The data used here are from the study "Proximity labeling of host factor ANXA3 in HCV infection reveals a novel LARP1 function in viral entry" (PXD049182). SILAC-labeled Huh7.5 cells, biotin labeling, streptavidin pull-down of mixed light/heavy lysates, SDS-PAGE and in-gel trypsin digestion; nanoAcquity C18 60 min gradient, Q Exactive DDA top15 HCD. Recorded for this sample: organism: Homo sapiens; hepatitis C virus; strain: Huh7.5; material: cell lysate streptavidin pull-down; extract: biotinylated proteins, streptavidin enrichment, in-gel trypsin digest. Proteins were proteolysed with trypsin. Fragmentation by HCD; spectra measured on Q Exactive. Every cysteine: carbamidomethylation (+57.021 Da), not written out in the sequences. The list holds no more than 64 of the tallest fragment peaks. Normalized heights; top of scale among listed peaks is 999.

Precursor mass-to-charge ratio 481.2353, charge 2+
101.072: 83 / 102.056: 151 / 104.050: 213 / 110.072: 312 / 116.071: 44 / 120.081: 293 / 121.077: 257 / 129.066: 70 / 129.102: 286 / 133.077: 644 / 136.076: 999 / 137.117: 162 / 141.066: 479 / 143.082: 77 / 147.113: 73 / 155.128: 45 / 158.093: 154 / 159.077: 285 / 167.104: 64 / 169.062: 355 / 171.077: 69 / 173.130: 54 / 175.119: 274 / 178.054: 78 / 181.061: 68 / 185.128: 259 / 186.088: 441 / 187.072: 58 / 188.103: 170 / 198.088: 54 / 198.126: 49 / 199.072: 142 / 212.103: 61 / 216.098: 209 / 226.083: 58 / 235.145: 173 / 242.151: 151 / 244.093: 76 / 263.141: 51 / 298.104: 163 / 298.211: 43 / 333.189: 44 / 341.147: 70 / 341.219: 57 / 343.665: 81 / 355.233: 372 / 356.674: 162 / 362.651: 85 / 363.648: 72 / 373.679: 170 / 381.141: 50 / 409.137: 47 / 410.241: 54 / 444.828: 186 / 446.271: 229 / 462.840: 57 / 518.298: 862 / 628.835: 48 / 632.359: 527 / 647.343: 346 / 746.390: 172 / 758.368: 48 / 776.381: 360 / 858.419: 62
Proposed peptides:
* ANEEYGLR[Label:13C(6)15N(4)]: 0.99
Chemical formula: C34[13C]6H62N8[15N]4O15; Theoretical neutral mass: 960.4540 Da; Error: +2.1 ppm; Intensity explained: 38%; Cleavages seen: 6 of 7; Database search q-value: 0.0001; Protein: Tight junction protein 2 (TJP2, Q9UDY2); Position in protein: 315-322; Precursor neutral mass: 960.456 Da
Ion assignments: 185.128 (y1+), 298.211 (y2+), 355.233 (y3+), 518.298 (y4+), 647.343 (y5+), 776.381 (y6+), 186.088 (b2+), 758.368 (y6-H2O+), 169.062 (b2-NH3+), 298.104 (b3-NH3+), 158.093 (a2+), 102.056 (imm(E)), 136.076 (imm(Y))